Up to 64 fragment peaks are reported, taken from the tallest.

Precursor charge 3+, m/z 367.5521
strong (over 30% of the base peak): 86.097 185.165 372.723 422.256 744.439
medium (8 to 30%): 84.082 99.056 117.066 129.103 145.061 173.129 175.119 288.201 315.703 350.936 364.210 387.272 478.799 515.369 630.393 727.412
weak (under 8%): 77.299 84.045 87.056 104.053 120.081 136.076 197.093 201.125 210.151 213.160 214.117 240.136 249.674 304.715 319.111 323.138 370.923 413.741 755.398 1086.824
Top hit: GSLVNDKVLR (high, 99%)
PTMs: none | Chemical formula: C47H85N15O15 | Calculated mass: 1099.6350 Da | Explained intensity: 83% | Precursor neutral mass: 1099.634 Da
Fragment ions: 86.097 [Imm-L/I], 422.256 [y7++], 744.439 [y6], 185.165 [int(LV-CO)], 372.723 [y6++], 117.066 [a2], 387.272 [y3], 173.129 [int(SL-CO)], 630.393 [y5], 515.369 [y4], 175.119 [y1], 84.082 [Imm-K-NH3], 364.210 [y6-NH3++], 288.201 [y2], 145.061 [b2], 727.412 [y6-NH3], 478.799 [y8++], 315.703 [y5++], 213.160 [int(LV)], 249.674 [y4-NH3++], 240.136 [b3-H2O], 214.117 [int(VN)], 87.056 [Imm-N], 413.741 [y7-NH3++], 201.125 [int(SL)]

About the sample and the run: Proteins were cut into peptides with trypsin. These are HCD spectra acquired on Q Exactive.